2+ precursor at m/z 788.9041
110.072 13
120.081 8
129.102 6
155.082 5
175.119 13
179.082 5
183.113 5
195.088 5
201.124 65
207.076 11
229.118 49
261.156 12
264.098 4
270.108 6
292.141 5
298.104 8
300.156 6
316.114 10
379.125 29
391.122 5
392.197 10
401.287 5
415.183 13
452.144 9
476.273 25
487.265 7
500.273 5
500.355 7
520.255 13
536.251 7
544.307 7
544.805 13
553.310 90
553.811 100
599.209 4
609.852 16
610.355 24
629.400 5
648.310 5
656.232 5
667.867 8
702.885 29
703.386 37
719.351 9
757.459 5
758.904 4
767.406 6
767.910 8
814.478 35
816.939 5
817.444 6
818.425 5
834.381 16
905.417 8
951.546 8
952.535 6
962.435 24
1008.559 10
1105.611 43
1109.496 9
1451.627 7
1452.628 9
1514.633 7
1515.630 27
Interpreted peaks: 110.07 is imm H, 175.12 is y1, 292.14 is internal PGH, 300.16 is internal ADI, 401.29 is y3, 476.27 is y8^2, 500.36 is y4, 544.31 is y10-H2O^2, 553.31 is y10^2, 553.81 is y10^2 isotope, 609.85 is y11^2, 629.40 is y5, 702.89 is y13^2, 703.39 is y13^2 isotope, 757.46 is y6, 814.48 is y7, 951.55 is y8, 1008.56 is y9, 1105.61 is y10
Peptide call: (+43.01)-EADIPGHGQEVLIR
Confidence: confident, 99%
Other contenders: none close
Modifications: carbamylation on the N-terminus | Error: -4.4 ppm | Share of listed intensity explained: 47% | Bond coverage: 11 of 13 | Species: Homo sapiens

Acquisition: The biological material was derived from Homo sapiens. Which fragmentation method? HCD.